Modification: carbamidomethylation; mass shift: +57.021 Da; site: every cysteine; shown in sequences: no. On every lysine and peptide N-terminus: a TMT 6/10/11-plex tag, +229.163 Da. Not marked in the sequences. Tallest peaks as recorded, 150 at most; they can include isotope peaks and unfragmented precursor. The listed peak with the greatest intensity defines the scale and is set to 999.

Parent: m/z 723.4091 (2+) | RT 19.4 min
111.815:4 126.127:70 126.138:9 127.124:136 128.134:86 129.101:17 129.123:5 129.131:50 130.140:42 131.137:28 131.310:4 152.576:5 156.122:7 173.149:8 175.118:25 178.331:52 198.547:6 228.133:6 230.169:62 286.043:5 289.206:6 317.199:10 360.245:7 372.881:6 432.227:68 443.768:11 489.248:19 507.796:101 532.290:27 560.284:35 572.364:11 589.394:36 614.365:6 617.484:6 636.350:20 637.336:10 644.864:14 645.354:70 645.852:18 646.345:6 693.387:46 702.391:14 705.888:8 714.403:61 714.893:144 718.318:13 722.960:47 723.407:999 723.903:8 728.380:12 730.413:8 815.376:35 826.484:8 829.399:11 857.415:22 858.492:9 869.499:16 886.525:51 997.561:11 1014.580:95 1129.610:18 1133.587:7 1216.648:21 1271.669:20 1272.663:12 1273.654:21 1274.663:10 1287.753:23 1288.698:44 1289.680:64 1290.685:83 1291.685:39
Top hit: SDGAPAEGKR
P(correct): 0.99
Modified residues: only the fixed ones
Calculated mass: 1444.8040 Da
Error: -0.2 ppm
Share of listed intensity explained: 74%
From protein: THO complex subunit 5 (THOC5, Q13769)
Organism: Homo sapiens
Fragment annotation: reporter at 126.13, reporter at 127.12, reporter at 128.13, reporter at 129.13, reporter at 130.14, reporter at 131.14, y1 at 175.12, cleaved tag at 230.17, a1 at 289.21, b1 at 317.20, b2 at 432.23, y6++ at 443.77, b3 at 489.25, y8++ at 507.80, a4 at 532.29, b4 at 560.28, y3-NH3 at 572.36, y3 at 589.39, b9++ at 636.35, precursor-H2O++ at 714.40, precursor-NH3++ at 714.89, precursor++ at 723.41, precursor++ iso1 at 723.90, b6 at 728.38, b7 at 857.42, y6-NH3 at 869.50, y6 at 886.53, y8-NH3 at 997.56, y8 at 1014.58, y9 at 1129.61

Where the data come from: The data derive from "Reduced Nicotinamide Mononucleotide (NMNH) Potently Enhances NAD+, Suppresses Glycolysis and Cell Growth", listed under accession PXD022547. The sample was taken from Homo sapiens. Sample details: material: cultured cells. Digested with trypsin. The mass spectrometer used was Orbitrap Fusion Lumos, with HCD as the fragmentation method.